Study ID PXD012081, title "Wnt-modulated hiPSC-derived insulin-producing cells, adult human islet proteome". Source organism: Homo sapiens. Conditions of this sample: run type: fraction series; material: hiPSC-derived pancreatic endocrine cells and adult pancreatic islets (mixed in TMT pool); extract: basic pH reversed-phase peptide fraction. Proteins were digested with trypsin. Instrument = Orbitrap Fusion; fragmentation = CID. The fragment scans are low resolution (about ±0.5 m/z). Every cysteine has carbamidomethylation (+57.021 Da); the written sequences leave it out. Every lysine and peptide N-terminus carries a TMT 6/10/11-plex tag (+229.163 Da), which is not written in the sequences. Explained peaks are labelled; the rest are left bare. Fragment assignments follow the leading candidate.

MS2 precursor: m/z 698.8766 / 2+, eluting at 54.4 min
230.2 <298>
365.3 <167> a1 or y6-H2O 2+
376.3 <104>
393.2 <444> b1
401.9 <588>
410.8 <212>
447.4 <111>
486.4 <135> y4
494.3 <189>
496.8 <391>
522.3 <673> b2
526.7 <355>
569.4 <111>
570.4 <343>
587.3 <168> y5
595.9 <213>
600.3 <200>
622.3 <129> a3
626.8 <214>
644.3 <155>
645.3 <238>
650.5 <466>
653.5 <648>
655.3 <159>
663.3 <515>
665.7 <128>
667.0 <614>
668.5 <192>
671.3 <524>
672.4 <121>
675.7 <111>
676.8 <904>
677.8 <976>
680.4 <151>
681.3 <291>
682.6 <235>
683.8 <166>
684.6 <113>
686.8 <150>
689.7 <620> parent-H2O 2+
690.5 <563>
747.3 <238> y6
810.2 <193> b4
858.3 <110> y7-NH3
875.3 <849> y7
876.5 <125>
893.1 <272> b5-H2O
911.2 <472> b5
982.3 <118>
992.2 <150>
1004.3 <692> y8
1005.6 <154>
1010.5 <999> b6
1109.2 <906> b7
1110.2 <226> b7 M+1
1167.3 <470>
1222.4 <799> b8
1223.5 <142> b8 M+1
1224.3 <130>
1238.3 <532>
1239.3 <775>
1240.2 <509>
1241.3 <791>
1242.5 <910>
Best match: YEQCTVVLR
How sure: very high, 99%
Modified residues: only the fixed ones
Chemical formula: C58[13C]4H102N15[15N]O18S
Monoisotopic mass: 1395.7383 Da
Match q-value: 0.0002
Taxon: Homo sapiens
Precursor neutral mass: 1395.739 Da
Order taken from the database: none